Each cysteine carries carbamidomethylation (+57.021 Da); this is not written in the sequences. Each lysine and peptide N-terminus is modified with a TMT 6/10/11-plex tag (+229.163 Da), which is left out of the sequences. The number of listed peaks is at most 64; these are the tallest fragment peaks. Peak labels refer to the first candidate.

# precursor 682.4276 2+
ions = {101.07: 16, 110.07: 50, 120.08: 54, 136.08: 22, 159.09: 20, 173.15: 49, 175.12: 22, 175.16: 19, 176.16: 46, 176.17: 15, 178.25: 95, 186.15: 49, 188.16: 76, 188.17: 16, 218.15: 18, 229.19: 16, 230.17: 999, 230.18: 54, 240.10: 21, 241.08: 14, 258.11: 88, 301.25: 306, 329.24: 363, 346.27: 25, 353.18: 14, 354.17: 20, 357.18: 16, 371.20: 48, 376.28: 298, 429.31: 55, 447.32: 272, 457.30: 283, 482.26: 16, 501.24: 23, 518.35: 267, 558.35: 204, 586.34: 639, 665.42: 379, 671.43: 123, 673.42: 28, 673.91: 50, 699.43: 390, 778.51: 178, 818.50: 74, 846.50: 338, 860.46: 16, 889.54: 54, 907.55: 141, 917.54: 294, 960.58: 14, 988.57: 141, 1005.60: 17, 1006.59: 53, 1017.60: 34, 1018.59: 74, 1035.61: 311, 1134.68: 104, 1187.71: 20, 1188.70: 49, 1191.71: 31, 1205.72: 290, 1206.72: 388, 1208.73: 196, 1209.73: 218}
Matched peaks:
376.28,y1
447.32,y2
518.35,y3
665.42,y4
778.51,y5
907.55,y6
1035.61,y7
329.24,b1
457.30,b2
586.34,b3
699.43,b4
846.50,b5
917.54,b6
988.57,b7
889.54,y6-H2O
1017.60,y7-H2O
1018.59,y7-NH3
301.25,a1
429.31,a2
558.35,a3
671.43,a4
818.50,a5
960.58,a7
673.42,precursor-H2O^2
673.91,precursor-NH3^2
240.10,internal QE-H2O
258.11,internal QE
353.18,internal QEI-H2O
371.20,internal QEI
101.07,Imm-Q
120.08,Imm-F
230.17,cleaved tag
Best hit: VQEIFAAK, 0.99
Formula: C58[13C]8H108N12[15N]2O16
Precursor mass error: +9.5 ppm
Intensity explained: 76%
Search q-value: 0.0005
Order not fixed by the main ion series: none

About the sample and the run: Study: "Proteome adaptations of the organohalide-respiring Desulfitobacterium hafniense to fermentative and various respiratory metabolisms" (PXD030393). Sample source (organism): Desulfitobacterium hafniense DCB-2. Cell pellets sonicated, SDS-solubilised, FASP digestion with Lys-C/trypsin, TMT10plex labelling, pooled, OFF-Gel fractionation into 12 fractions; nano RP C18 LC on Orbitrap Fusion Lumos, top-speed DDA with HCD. Experimental condition: strain: DCB-2; material: cells; extract: OFF-Gel peptide fraction; fraction: 05. Protease for the digest: trypsin. Spectra from Orbitrap Fusion Lumos, fragmentation method HCD.